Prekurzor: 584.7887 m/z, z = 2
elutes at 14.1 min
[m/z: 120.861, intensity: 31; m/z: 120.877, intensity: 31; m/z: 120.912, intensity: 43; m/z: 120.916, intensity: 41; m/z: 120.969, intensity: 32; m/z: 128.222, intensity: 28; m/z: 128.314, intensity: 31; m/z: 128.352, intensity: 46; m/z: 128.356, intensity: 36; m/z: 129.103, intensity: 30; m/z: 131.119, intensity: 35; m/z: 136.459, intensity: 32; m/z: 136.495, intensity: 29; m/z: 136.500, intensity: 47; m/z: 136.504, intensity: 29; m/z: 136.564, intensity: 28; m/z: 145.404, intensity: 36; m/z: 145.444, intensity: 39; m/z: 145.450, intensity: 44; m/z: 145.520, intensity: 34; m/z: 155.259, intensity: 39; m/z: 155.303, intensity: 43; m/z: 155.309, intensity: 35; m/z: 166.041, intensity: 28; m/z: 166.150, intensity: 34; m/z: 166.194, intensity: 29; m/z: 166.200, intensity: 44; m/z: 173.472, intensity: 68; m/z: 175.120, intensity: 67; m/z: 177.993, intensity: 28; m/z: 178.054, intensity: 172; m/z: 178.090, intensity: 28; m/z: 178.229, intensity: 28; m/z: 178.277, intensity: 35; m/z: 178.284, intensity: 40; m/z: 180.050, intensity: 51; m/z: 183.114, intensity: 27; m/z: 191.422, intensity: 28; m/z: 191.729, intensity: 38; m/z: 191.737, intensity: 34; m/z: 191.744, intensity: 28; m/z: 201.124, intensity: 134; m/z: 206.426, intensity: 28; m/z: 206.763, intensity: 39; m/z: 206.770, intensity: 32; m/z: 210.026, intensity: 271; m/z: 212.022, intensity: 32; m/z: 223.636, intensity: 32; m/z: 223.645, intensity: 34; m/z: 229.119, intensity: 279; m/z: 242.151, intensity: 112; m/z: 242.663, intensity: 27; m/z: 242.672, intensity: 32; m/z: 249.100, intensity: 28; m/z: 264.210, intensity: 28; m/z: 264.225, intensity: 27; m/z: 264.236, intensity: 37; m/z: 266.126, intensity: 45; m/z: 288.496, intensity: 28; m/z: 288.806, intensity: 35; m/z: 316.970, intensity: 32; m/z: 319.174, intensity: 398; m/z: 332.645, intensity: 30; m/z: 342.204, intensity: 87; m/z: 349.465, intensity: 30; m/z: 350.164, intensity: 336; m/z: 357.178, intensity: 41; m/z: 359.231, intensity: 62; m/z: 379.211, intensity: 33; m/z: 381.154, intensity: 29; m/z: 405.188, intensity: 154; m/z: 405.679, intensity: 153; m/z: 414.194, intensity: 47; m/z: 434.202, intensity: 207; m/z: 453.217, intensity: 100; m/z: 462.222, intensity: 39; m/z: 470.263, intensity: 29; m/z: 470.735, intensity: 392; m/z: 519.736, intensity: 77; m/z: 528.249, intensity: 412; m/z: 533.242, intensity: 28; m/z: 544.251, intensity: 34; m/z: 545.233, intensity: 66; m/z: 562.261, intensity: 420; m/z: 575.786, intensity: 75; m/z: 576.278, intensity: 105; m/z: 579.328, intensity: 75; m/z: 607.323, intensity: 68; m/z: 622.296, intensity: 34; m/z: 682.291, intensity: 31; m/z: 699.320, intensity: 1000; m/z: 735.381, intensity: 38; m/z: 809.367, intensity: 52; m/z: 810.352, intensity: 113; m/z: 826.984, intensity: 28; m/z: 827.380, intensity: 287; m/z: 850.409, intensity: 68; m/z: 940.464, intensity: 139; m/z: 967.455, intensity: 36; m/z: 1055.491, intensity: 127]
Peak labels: 175.120 (y1 +R); 319.174 (y3 +GS); 434.202 (y4 +D); 562.261 (y5 +Q); 699.320 (y6 +H); 350.164 (y6++); 827.380 (y7 +Q); 414.194 (y7++); 940.464 (y8 +L); 470.735 (y8++); 1055.491 (y9 +D); 528.249 (y9++); 229.119 (b2 +ID); 342.204 (b3 +L); 470.263 (b4 +Q); 607.323 (b5 +H); 735.381 (b6 +Q); 850.409 (b7 +D); 544.251 (y5-H2O); 545.233 (y5-NH3); 682.291 (y6-NH3); 809.367 (y7-H2O); 810.352 (y7-NH3); 405.188 (y7-H2O++); 405.679 (y7-NH3++); 462.222 (y8-NH3++); 519.736 (y9-NH3++); 201.124 (a2); 579.328 (a5); 575.786 (precursor-H2O++); 576.278 (precursor-NH3++); 242.151 (internal LQ); 266.126 (internal QH); 357.178 (internal DLQ); 379.211 (internal LQH); 381.154 (internal HQD)
Best candidate: IDLQHQDGSR, probability 99%
Mods: none; Monoisotopic mass: 1167.5632 Da; Backbone bonds with an ion: 8 of 9; From protein: S-layer protein (KsCSTR_09970, A0A6G7GLF5); Residues: 573-582

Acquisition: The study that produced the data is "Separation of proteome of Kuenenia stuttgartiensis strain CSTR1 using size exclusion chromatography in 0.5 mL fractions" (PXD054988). The sample originates from Candidatus Kuenenia stuttgartensis. Experimental condition: run type: fraction series; strain: CSTR1; material: cell extract; extract: size exclusion fraction F3 (0.5 mL); fraction: F3. Protease: trypsin. Instrument: Orbitrap Fusion (fragmentation by HCD).